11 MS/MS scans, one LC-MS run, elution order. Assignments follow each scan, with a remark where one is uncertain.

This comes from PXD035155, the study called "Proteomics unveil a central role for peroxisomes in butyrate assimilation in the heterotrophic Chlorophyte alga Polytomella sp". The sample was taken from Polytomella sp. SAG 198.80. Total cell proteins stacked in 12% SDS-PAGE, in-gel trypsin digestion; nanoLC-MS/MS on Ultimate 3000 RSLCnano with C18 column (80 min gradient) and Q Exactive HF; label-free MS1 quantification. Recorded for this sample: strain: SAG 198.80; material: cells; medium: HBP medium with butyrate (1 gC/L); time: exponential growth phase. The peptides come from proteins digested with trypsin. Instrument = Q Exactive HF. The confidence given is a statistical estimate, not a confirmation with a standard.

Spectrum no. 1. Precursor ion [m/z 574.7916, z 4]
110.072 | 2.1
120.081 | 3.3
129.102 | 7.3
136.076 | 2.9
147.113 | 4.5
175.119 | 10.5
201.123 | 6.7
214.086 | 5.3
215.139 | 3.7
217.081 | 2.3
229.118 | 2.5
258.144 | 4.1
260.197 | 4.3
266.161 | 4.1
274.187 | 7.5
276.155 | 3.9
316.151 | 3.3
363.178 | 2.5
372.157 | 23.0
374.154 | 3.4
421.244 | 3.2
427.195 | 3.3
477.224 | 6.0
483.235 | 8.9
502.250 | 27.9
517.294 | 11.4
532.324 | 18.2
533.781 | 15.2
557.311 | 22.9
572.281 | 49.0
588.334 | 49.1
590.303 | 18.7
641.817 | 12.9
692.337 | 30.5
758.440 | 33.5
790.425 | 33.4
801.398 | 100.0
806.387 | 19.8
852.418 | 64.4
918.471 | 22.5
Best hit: KGWEAIDLTTDHKPTTPEEK
Confidence in the match: 0.90
Peak labels:
110.072 | 2.1 = imm H
120.081 | 3.3 = ?
129.102 | 7.3 = y_1-18
136.076 | 2.9 = ?
147.113 | 4.5 = y_1
175.119 | 10.5 = ?
201.123 | 6.7 = ID-28 internal
214.086 | 5.3 = ?
215.139 | 3.7 = LT internal
217.081 | 2.3 = TD internal
229.118 | 2.5 = ID internal
258.144 | 4.1 = y_2-18
260.197 | 4.3 = ?
266.161 | 4.1 = HK internal
274.187 | 7.5 = ?
276.155 | 3.9 = y_2
316.151 | 3.3 = ?
363.178 | 2.5 = ?
372.157 | 23.0 = ?
374.154 | 3.4 = ?
421.244 | 3.2 = ?
427.195 | 3.3 = ?
477.224 | 6.0 = ?
483.235 | 8.9 = b_4-18
502.250 | 27.9 = y_4
517.294 | 11.4 = ?
532.324 | 18.2 = ?
533.781 | 15.2 = y_9^2
557.311 | 22.9 = ?
572.281 | 49.0 = b_5
588.334 | 49.1 = ?
590.303 | 18.7 = ?
641.817 | 12.9 = y_11^2
692.337 | 30.5 = y_12^2
758.440 | 33.5 = ?
790.425 | 33.4 = ?
801.398 | 100.0 = y_7
806.387 | 19.8 = y_14^2
852.418 | 64.4 = ?
918.471 | 22.5 = ?

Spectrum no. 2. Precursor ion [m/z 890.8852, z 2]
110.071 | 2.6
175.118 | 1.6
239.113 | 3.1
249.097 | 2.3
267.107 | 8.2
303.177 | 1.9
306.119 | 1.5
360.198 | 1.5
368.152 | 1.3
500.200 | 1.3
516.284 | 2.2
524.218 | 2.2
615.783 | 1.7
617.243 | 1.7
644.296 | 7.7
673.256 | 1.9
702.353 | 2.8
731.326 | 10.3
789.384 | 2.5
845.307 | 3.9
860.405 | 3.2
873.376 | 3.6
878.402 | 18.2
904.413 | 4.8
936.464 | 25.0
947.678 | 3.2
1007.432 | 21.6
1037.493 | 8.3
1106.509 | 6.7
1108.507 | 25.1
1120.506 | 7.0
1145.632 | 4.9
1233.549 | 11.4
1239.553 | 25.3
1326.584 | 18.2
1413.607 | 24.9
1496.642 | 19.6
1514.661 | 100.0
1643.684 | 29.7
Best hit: HETSSMGDFSWGVANR
Confidence in the match: 0.99
Peak labels:
110.071 | 2.6 = imm H
175.118 | 1.6 = y_1
239.113 | 3.1 = a_2
249.097 | 2.3 = b_2-18
267.107 | 8.2 = b_2
303.177 | 1.9 = ?
306.119 | 1.5 = ?
360.198 | 1.5 = y_3
368.152 | 1.3 = b_3
500.200 | 1.3 = ?
516.284 | 2.2 = y_5
524.218 | 2.2 = ?
615.783 | 1.7 = ?
617.243 | 1.7 = ?
644.296 | 7.7 = ?
673.256 | 1.9 = b_6
702.353 | 2.8 = ?
731.326 | 10.3 = ?
789.384 | 2.5 = ?
845.307 | 3.9 = b_8
860.405 | 3.2 = ?
873.376 | 3.6 = ?
878.402 | 18.2 = ?
904.413 | 4.8 = ?
936.464 | 25.0 = y_8
947.678 | 3.2 = ?
1007.432 | 21.6 = ?
1037.493 | 8.3 = ?
1106.509 | 6.7 = ?
1108.507 | 25.1 = y_10
1120.506 | 7.0 = ?
1145.632 | 4.9 = ?
1233.549 | 11.4 = ?
1239.553 | 25.3 = y_11
1326.584 | 18.2 = y_12
1413.607 | 24.9 = y_13
1496.642 | 19.6 = y_14-18
1514.661 | 100.0 = y_14
1643.684 | 29.7 = y_15

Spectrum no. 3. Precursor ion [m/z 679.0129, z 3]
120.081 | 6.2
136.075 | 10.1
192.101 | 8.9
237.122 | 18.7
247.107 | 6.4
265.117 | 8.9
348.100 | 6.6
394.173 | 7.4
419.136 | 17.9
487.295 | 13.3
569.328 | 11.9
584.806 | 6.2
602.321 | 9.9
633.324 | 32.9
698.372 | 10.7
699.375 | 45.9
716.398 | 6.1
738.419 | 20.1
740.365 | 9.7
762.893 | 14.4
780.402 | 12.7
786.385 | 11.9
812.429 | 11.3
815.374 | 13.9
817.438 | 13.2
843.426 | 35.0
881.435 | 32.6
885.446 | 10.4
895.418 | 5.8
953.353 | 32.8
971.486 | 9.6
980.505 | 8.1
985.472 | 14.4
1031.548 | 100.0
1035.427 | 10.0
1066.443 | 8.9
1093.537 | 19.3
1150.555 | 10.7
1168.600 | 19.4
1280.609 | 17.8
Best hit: YTFVEGVAHPNSC(+57.02)TILVK
Confidence in the match: 0.90
Peak labels:
120.081 | 6.2 = imm F
136.075 | 10.1 = imm Y
192.101 | 8.9 = ?
237.122 | 18.7 = a_2
247.107 | 6.4 = b_2-18
265.117 | 8.9 = b_2
348.100 | 6.6 = ?
394.173 | 7.4 = b_3-18
419.136 | 17.9 = ?
487.295 | 13.3 = ?
569.328 | 11.9 = ?
584.806 | 6.2 = y_10^2
602.321 | 9.9 = ?
633.324 | 32.9 = ?
698.372 | 10.7 = y_13^2
699.375 | 45.9 = ?
716.398 | 6.1 = y_6-17
738.419 | 20.1 = ?
740.365 | 9.7 = ?
762.893 | 14.4 = y_14^2
780.402 | 12.7 = ?
786.385 | 11.9 = ?
812.429 | 11.3 = y_15^2
815.374 | 13.9 = ?
817.438 | 13.2 = ?
843.426 | 35.0 = ?
881.435 | 32.6 = ?
885.446 | 10.4 = ?
895.418 | 5.8 = b_16^2
953.353 | 32.8 = ?
971.486 | 9.6 = ?
980.505 | 8.1 = ?
985.472 | 14.4 = ?
1031.548 | 100.0 = y_9
1035.427 | 10.0 = ?
1066.443 | 8.9 = ?
1093.537 | 19.3 = ?
1150.555 | 10.7 = ?
1168.600 | 19.4 = y_10
1280.609 | 17.8 = ?

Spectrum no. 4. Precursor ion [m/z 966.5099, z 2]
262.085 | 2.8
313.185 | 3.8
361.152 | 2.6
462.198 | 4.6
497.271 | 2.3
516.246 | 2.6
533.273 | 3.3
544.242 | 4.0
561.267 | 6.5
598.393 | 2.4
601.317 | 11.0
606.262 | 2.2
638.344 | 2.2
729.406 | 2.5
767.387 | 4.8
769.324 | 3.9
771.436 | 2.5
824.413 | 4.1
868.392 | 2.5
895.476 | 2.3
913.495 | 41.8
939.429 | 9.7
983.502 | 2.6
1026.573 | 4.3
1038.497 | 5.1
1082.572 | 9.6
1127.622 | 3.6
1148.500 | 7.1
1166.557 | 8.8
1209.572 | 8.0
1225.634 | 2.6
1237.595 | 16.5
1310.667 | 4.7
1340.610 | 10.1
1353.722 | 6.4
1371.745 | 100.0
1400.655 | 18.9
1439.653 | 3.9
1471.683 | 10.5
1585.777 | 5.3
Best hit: SLM(+15.99)NVPFTIPSKPDLEK
Confidence in the match: 0.90
Peak labels:
262.085 | 2.8 = M(+15.99)N internal
313.185 | 3.8 = PSK internal
361.152 | 2.6 = M(+15.99)NV internal
462.198 | 4.6 = b_4
497.271 | 2.3 = b_5-64
516.246 | 2.6 = ?
533.273 | 3.3 = a_5
544.242 | 4.0 = b_5-17
561.267 | 6.5 = b_5
598.393 | 2.4 = ?
601.317 | 11.0 = y_5
606.262 | 2.2 = ?
638.344 | 2.2 = PSKPDL internal
729.406 | 2.5 = y_6
767.387 | 4.8 = ?
769.324 | 3.9 = ?
771.436 | 2.5 = ?
824.413 | 4.1 = ?
868.392 | 2.5 = ?
895.476 | 2.3 = y_8-18
913.495 | 41.8 = y_8
939.429 | 9.7 = ?
983.502 | 2.6 = ?
1026.573 | 4.3 = y_9
1038.497 | 5.1 = ?
1082.572 | 9.6 = ?
1127.622 | 3.6 = y_10
1148.500 | 7.1 = ?
1166.557 | 8.8 = ?
1209.572 | 8.0 = ?
1225.634 | 2.6 = ?
1237.595 | 16.5 = ?
1310.667 | 4.7 = ?
1340.610 | 10.1 = ?
1353.722 | 6.4 = y_12-18
1371.745 | 100.0 = y_12
1400.655 | 18.9 = ?
1439.653 | 3.9 = ?
1471.683 | 10.5 = ?
1585.777 | 5.3 = ?

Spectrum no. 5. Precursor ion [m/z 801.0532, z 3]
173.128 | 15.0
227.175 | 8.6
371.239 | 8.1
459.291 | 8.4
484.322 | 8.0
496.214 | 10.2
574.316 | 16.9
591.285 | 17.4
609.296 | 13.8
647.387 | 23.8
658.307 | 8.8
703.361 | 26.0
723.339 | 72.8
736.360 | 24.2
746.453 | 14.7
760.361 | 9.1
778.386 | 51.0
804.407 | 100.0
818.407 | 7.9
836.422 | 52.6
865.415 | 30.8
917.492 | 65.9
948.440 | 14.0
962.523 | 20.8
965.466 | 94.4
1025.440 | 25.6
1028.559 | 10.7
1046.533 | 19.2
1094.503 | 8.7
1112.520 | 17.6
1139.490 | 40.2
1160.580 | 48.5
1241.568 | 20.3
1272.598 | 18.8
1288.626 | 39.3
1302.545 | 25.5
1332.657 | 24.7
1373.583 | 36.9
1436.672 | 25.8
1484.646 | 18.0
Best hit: AHAESINLEFENEITEDQALK
Confidence in the match: 0.99
Peak labels:
173.128 | 15.0 = ?
227.175 | 8.6 = ?
371.239 | 8.1 = ?
459.291 | 8.4 = y_4
484.322 | 8.0 = ?
496.214 | 10.2 = b_5
574.316 | 16.9 = y_5
591.285 | 17.4 = b_6-18
609.296 | 13.8 = b_6
647.387 | 23.8 = ?
658.307 | 8.8 = ?
703.361 | 26.0 = y_6
723.339 | 72.8 = b_7
736.360 | 24.2 = ?
746.453 | 14.7 = ?
760.361 | 9.1 = ?
778.386 | 51.0 = ?
804.407 | 100.0 = y_7
818.407 | 7.9 = b_8-18
836.422 | 52.6 = b_8
865.415 | 30.8 = ?
917.492 | 65.9 = y_8
948.440 | 14.0 = b_9-17
962.523 | 20.8 = ?
965.466 | 94.4 = b_9
1025.440 | 25.6 = ?
1028.559 | 10.7 = ?
1046.533 | 19.2 = y_9
1094.503 | 8.7 = ?
1112.520 | 17.6 = b_10
1139.490 | 40.2 = ?
1160.580 | 48.5 = y_10
1241.568 | 20.3 = b_11
1272.598 | 18.8 = y_11-17
1288.626 | 39.3 = ?
1302.545 | 25.5 = ?
1332.657 | 24.7 = ?
1373.583 | 36.9 = ?
1436.672 | 25.8 = y_12
1484.646 | 18.0 = b_13
Likely also present: LLAYNC(+57.02)SPSFNWK, charge 2, m/z 800.38; its peaks: b_2 227.175, y_6 778.386, y_7 865.415, y_8 1025.440, y_9 1139.490, y_10 1302.545, y_11 1373.583

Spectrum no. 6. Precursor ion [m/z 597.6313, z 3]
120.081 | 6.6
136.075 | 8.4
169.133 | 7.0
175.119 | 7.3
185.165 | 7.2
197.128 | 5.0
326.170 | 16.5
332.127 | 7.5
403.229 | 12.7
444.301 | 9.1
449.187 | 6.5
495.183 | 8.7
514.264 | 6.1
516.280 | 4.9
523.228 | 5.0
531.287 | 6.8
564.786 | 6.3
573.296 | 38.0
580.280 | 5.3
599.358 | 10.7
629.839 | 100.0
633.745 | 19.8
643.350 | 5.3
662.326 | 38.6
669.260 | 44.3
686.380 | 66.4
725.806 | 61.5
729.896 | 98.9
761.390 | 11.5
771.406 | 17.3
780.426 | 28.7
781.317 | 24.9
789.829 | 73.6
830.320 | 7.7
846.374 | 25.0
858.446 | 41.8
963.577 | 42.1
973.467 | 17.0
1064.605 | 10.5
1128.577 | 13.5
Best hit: EMAYIPLDPVMQAQGK
Confidence in the match: 0.99
Peak labels:
120.081 | 6.6 = ?
136.075 | 8.4 = imm Y
169.133 | 7.0 = ?
175.119 | 7.3 = ?
185.165 | 7.2 = ?
197.128 | 5.0 = ?
326.170 | 16.5 = ?
332.127 | 7.5 = b_3
403.229 | 12.7 = y_4
444.301 | 9.1 = ?
449.187 | 6.5 = ?
495.183 | 8.7 = b_4
514.264 | 6.1 = y_5-17
516.280 | 4.9 = ?
523.228 | 5.0 = ?
531.287 | 6.8 = y_5
564.786 | 6.3 = ?
573.296 | 38.0 = ?
580.280 | 5.3 = ?
599.358 | 10.7 = ?
629.839 | 100.0 = ?
633.745 | 19.8 = ?
643.350 | 5.3 = ?
662.326 | 38.6 = y_6
669.260 | 44.3 = ?
686.380 | 66.4 = ?
725.806 | 61.5 = ?
729.896 | 98.9 = ?
761.390 | 11.5 = y_7
771.406 | 17.3 = ?
780.426 | 28.7 = ?
781.317 | 24.9 = ?
789.829 | 73.6 = ?
830.320 | 7.7 = ?
846.374 | 25.0 = ?
858.446 | 41.8 = y_8
963.577 | 42.1 = ?
973.467 | 17.0 = y_9
1064.605 | 10.5 = ?
1128.577 | 13.5 = ?

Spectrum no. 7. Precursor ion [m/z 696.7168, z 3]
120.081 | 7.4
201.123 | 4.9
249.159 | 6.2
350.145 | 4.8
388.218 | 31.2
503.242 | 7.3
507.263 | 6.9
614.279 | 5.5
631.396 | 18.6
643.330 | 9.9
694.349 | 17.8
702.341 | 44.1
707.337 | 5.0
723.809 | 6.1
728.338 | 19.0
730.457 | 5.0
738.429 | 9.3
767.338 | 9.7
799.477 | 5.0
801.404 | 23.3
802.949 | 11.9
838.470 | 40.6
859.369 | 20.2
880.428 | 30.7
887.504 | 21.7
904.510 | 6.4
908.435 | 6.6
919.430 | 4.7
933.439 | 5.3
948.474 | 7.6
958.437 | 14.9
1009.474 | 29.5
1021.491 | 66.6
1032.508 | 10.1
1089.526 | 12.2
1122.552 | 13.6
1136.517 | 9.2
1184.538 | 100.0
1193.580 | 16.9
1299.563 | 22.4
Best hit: (+42.01)-SSPVAEYRVENGVAIITLK
Confidence in the match: 0.60
Next best: other (confidence 0.40)
Peak labels:
120.081 | 7.4 = ?
201.123 | 4.9 = ?
249.159 | 6.2 = ?
350.145 | 4.8 = ?
388.218 | 31.2 = ?
503.242 | 7.3 = ?
507.263 | 6.9 = b_9-18^2
614.279 | 5.5 = ?
631.396 | 18.6 = ?
643.330 | 9.9 = ?
694.349 | 17.8 = ?
702.341 | 44.1 = ?
707.337 | 5.0 = b_13-17^2
723.809 | 6.1 = ?
728.338 | 19.0 = ?
730.457 | 5.0 = ?
738.429 | 9.3 = y_13^2
767.338 | 9.7 = ?
799.477 | 5.0 = ?
801.404 | 23.3 = ?
802.949 | 11.9 = y_14^2
838.470 | 40.6 = y_15^2
859.369 | 20.2 = ?
880.428 | 30.7 = ?
887.504 | 21.7 = ?
904.510 | 6.4 = ?
908.435 | 6.6 = ?
919.430 | 4.7 = ?
933.439 | 5.3 = ?
948.474 | 7.6 = ?
958.437 | 14.9 = ?
1009.474 | 29.5 = ?
1021.491 | 66.6 = ?
1032.508 | 10.1 = ?
1089.526 | 12.2 = ?
1122.552 | 13.6 = ?
1136.517 | 9.2 = ?
1184.538 | 100.0 = ?
1193.580 | 16.9 = ?
1299.563 | 22.4 = ?
Likely also present: RIITFVSSIGNVINHDPETNEYLR, charge 4, m/z 697.61; its peaks: b_5 631.396, y_5 694.349, b_6 730.457, y_8 1021.491, y_9 1136.517

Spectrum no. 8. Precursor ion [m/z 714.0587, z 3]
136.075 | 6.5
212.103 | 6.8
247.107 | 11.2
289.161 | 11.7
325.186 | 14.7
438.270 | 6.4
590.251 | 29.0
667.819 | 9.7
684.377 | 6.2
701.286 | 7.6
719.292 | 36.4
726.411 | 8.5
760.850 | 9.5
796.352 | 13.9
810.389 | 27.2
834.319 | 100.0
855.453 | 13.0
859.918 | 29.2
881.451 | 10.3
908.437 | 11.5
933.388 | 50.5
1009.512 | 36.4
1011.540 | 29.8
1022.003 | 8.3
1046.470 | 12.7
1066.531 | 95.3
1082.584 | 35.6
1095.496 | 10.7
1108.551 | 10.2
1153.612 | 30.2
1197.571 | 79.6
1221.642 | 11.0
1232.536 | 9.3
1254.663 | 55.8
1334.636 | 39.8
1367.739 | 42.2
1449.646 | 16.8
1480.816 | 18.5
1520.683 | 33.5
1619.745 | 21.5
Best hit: YTAPNIILTAAGVEHETLVK
Confidence in the match: 0.90
Peak labels:
136.075 | 6.5 = imm Y
212.103 | 6.8 = ?
247.107 | 11.2 = b_2-18
289.161 | 11.7 = ?
325.186 | 14.7 = ?
438.270 | 6.4 = PNII internal
590.251 | 29.0 = ?
667.819 | 9.7 = ?
684.377 | 6.2 = y_13^2
701.286 | 7.6 = ?
719.292 | 36.4 = ?
726.411 | 8.5 = y_6
760.850 | 9.5 = ?
796.352 | 13.9 = ?
810.389 | 27.2 = ?
834.319 | 100.0 = ?
855.453 | 13.0 = y_7
859.918 | 29.2 = ?
881.451 | 10.3 = ?
908.437 | 11.5 = ?
933.388 | 50.5 = ?
1009.512 | 36.4 = ?
1011.540 | 29.8 = y_9
1022.003 | 8.3 = ?
1046.470 | 12.7 = ?
1066.531 | 95.3 = ?
1082.584 | 35.6 = y_10
1095.496 | 10.7 = ?
1108.551 | 10.2 = ?
1153.612 | 30.2 = y_11
1197.571 | 79.6 = ?
1221.642 | 11.0 = ?
1232.536 | 9.3 = ?
1254.663 | 55.8 = y_12
1334.636 | 39.8 = ?
1367.739 | 42.2 = y_13
1449.646 | 16.8 = ?
1480.816 | 18.5 = y_14
1520.683 | 33.5 = ?
1619.745 | 21.5 = ?
Likely also present: VAGPVVVADHMGGAAMYELVR, charge 3, m/z 714.70; its peaks: b_4 325.186, y_7 881.451, y_9 1009.512, y_10 1066.531, y_11 1197.571, y_12 1334.636, y_13 1449.646, y_14 1520.683

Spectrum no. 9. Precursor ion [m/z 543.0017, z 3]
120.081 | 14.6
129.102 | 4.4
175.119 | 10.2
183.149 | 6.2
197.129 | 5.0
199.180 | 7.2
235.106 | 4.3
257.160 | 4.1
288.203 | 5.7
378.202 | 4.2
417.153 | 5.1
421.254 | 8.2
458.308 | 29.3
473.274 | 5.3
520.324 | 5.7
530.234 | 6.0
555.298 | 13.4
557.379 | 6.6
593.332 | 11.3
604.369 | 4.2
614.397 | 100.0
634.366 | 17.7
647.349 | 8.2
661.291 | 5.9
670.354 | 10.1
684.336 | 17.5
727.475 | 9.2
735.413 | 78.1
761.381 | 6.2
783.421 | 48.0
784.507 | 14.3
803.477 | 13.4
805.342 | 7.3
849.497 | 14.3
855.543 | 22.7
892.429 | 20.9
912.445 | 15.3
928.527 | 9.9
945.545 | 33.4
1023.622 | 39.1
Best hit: ILTYLPAAGLGVAIVR
Confidence in the match: 0.99
Peak labels:
120.081 | 14.6 = ?
129.102 | 4.4 = ?
175.119 | 10.2 = y_1
183.149 | 6.2 = ?
197.129 | 5.0 = ?
199.180 | 7.2 = a_2
235.106 | 4.3 = ?
257.160 | 4.1 = y_2-17
288.203 | 5.7 = ?
378.202 | 4.2 = LTY internal
417.153 | 5.1 = ?
421.254 | 8.2 = ?
458.308 | 29.3 = y_4
473.274 | 5.3 = b_4-18
520.324 | 5.7 = ?
530.234 | 6.0 = ?
555.298 | 13.4 = ?
557.379 | 6.6 = y_5
593.332 | 11.3 = ?
604.369 | 4.2 = b_5
614.397 | 100.0 = y_6
634.366 | 17.7 = ?
647.349 | 8.2 = ?
661.291 | 5.9 = ?
670.354 | 10.1 = ?
684.336 | 17.5 = ?
727.475 | 9.2 = y_7
735.413 | 78.1 = ?
761.381 | 6.2 = ?
783.421 | 48.0 = ?
784.507 | 14.3 = y_8
803.477 | 13.4 = ?
805.342 | 7.3 = ?
849.497 | 14.3 = ?
855.543 | 22.7 = y_9
892.429 | 20.9 = ?
912.445 | 15.3 = ?
928.527 | 9.9 = ?
945.545 | 33.4 = ?
1023.622 | 39.1 = y_11

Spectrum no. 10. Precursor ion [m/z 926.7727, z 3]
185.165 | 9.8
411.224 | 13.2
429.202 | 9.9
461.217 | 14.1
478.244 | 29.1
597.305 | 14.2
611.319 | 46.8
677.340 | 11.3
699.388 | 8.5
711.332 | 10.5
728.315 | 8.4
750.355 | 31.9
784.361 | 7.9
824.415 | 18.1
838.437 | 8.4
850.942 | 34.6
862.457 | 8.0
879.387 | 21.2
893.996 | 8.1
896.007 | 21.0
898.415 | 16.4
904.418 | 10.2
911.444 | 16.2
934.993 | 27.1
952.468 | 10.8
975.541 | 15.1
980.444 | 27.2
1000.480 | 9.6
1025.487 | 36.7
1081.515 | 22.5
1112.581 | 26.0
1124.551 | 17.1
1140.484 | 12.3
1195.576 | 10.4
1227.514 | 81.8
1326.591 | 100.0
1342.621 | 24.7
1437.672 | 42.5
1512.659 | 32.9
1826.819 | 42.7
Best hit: LVEDTAWHPIMEEEMENLPGFYK
Confidence in the match: 0.60
Next best: other (confidence 0.40)
Peak labels:
185.165 | 9.8 = a_2
411.224 | 13.2 = ?
429.202 | 9.9 = ?
461.217 | 14.1 = ?
478.244 | 29.1 = ?
597.305 | 14.2 = ?
611.319 | 46.8 = y_5
677.340 | 11.3 = ?
699.388 | 8.5 = ?
711.332 | 10.5 = ?
728.315 | 8.4 = ?
750.355 | 31.9 = ?
784.361 | 7.9 = ?
824.415 | 18.1 = ?
838.437 | 8.4 = y_7
850.942 | 34.6 = ?
862.457 | 8.0 = ?
879.387 | 21.2 = ?
893.996 | 8.1 = ?
896.007 | 21.0 = ?
898.415 | 16.4 = ?
904.418 | 10.2 = ?
911.444 | 16.2 = ?
934.993 | 27.1 = ?
952.468 | 10.8 = b_8
975.541 | 15.1 = ?
980.444 | 27.2 = ?
1000.480 | 9.6 = ?
1025.487 | 36.7 = ?
1081.515 | 22.5 = y_9-17
1112.581 | 26.0 = ?
1124.551 | 17.1 = ?
1140.484 | 12.3 = ?
1195.576 | 10.4 = ?
1227.514 | 81.8 = ?
1326.591 | 100.0 = ?
1342.621 | 24.7 = ?
1437.672 | 42.5 = ?
1512.659 | 32.9 = ?
1826.819 | 42.7 = y_15

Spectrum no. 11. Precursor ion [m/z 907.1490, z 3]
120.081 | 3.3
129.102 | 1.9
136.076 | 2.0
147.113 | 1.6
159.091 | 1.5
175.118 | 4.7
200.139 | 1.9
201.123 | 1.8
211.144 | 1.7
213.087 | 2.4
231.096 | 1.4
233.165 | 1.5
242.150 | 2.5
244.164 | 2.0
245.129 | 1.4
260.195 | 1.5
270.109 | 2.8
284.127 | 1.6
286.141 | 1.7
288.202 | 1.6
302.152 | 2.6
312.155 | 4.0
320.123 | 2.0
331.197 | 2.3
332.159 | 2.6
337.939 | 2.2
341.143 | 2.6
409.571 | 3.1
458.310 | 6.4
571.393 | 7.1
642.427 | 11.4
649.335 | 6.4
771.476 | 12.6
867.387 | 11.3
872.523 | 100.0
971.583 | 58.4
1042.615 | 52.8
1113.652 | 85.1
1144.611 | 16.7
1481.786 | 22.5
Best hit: VAMLSYSTLGSGAGPDVAAVTEAIAIVR
Confidence in the match: 0.90
Peak labels:
120.081 | 3.3 = ?
129.102 | 1.9 = ?
136.076 | 2.0 = imm Y
147.113 | 1.6 = ?
159.091 | 1.5 = ?
175.118 | 4.7 = y_1
200.139 | 1.9 = ?
201.123 | 1.8 = LS internal
211.144 | 1.7 = ?
213.087 | 2.4 = PD internal
231.096 | 1.4 = TE internal
233.165 | 1.5 = ?
242.150 | 2.5 = VAA internal
244.164 | 2.0 = ?
245.129 | 1.4 = ML internal
260.195 | 1.5 = ?
270.109 | 2.8 = GPD internal
284.127 | 1.6 = ?
286.141 | 1.7 = DVA internal
288.202 | 1.6 = ?
302.152 | 2.6 = b_3
312.155 | 4.0 = PDV internal
320.123 | 2.0 = ?
331.197 | 2.3 = ?
332.159 | 2.6 = ?
337.939 | 2.2 = ?
341.143 | 2.6 = AGPD internal
409.571 | 3.1 = ?
458.310 | 6.4 = y_4
571.393 | 7.1 = y_5
642.427 | 11.4 = y_6
649.335 | 6.4 = ?
771.476 | 12.6 = y_7
867.387 | 11.3 = ?
872.523 | 100.0 = y_8
971.583 | 58.4 = y_9
1042.615 | 52.8 = y_10
1113.652 | 85.1 = y_11
1144.611 | 16.7 = y_24-17^2
1481.786 | 22.5 = ?